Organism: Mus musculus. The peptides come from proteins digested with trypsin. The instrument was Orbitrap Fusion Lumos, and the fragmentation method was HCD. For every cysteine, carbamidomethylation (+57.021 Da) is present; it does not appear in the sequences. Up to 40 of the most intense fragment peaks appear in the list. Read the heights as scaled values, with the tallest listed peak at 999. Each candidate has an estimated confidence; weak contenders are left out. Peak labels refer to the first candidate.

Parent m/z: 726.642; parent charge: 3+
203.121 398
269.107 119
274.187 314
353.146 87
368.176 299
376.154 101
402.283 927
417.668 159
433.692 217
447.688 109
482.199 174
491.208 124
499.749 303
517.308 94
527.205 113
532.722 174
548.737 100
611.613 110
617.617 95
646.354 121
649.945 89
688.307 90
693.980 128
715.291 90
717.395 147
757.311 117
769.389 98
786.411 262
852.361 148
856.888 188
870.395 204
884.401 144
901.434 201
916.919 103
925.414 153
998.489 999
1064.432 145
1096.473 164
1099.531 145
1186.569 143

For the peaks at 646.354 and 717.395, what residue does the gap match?
The peaks are 71.041 apart, matching alanine (A) with residue mass 71.037.

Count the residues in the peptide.
18 residues.

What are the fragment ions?
402.283 [y3 +VRK]; 517.308 [y4 +D]; 646.354 [y5 +E]; 717.395 [y6 +A]; 884.401 [y7 +S(+79.97)]; 1096.473 [y9 +PD]; 548.737 [y9^2]; 649.945 [y16^3]; 368.176 [b3 +VMH]; 757.311 [b6 +TQC]; 447.688 [b7^2 +H]; 491.208 [b8^2 +S]; 786.411 [y7-98]; 433.692 [y7-18^2]; 901.434 [y8-98]; 998.489 [y9-98]; 499.749 [y9-98^2]; 1099.531 [y10-98]; 1186.569 [y11-98]; 856.888 [y15-98^2]; 925.414 [y16-98^2]; 482.199 [b8-18^2]; 1064.432 [b9-18]; 532.722 [b9-18^2]; 203.121 [a2]; 693.980 [precursor-98^3]; 269.107 [int. MH]; 527.205 [int. HTQC]

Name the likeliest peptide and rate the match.
* VMHTQCHSTPDS(+79.97)AEDVRK, probability 99%